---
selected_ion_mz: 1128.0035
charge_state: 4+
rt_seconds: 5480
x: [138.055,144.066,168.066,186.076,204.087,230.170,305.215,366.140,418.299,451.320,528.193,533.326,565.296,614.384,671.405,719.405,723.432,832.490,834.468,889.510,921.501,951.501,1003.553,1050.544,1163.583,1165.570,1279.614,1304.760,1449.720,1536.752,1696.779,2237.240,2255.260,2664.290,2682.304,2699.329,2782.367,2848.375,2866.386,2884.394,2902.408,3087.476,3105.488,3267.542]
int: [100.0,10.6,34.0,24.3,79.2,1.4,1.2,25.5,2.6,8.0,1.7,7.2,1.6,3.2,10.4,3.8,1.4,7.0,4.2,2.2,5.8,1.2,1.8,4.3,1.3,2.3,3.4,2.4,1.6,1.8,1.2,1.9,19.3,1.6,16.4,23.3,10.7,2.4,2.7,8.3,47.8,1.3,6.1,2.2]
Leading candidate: (tmtpro)-LDWLGNC(cam)SGLNDESYGYK(tmtpro) carrying about 1810 Da of N-glycan of unsettled composition
Certainty: 90%
Other candidates: nothing close
Assigned peaks:
138.055 HexNAc fragment oxonium
204.087 HexNAc oxonium
2902.408 Y1
168.066 HexNAc-2H2O oxonium
366.140 HexHexNAc oxonium
186.076 HexNAc-H2O oxonium
2699.329 Y0
144.066 HexNAc fragment oxonium
671.405 y3
451.320 y1
533.326 b2
832.490 b4
3105.488 Y2
921.501 y5
1050.544 y6
834.468 y4
719.405 b3
1279.614 y8
614.384 y2
418.299 b1
1165.570 y7
3267.542 Y3
889.510 b5
1536.752 y11
1003.553 b6
528.193 Hex2HexNAc oxonium
1449.720 y10
1163.583 b7
305.215 intact tag
1696.779 y12

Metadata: Material from Rattus norvegicus was analysed. The sample was digested using trypsin. Spectrometer: Q Exactive HF.